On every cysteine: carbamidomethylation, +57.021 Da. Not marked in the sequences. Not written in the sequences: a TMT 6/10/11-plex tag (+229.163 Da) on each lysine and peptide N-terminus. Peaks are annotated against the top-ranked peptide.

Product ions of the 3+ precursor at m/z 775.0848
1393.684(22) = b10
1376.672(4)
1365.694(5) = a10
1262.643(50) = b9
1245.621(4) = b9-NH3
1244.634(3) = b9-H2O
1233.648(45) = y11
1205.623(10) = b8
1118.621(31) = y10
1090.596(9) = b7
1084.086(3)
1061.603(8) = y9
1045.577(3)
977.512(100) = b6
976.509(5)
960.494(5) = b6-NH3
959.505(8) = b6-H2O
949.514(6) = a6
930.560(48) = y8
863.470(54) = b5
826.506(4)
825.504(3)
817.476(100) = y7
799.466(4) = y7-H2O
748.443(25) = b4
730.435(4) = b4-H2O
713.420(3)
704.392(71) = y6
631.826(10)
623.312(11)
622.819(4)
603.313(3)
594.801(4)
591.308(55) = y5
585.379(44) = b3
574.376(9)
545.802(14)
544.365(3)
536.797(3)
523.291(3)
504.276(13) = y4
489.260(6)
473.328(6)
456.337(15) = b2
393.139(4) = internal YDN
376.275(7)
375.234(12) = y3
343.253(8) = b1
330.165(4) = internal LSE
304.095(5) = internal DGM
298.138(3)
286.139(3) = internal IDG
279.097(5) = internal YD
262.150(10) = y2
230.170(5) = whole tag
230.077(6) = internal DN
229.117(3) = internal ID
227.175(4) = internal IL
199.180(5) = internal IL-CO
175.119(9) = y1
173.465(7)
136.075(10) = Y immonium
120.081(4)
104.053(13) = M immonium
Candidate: LLEYDNIDGMILLSELSR [99%]
Modified residues: only the fixed ones; Formula: C100[13C]4H172N23[15N]O33S; Theoretical neutral mass: 2322.2344 Da; Precursor mass error: -0.8 ppm; Protein: Eukaryotic translation initiation factor 2 subunit alpha (CTHT_0032740, G0S597); Location: 36-53; Organism: Chaetomium thermophilum; Measured neutral mass: 2322.233 Da

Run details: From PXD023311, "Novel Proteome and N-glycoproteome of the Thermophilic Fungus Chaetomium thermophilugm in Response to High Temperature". Sample source (organism): Thermochaetoides thermophila. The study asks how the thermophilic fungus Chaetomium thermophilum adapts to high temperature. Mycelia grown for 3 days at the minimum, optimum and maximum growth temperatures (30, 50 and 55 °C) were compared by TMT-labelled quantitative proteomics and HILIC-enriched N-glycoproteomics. Conditions of this sample: strain: CGMCC 3.17990; material: mycelium; medium: CCM medium; time: 3 days growth; temperature: 30, 50 and 55 °C mixed in one TMT set; fraction: 2. Enzyme used for proteolysis: trypsin. The spectra come from Q Exactive Plus, and fragmentation was by HCD.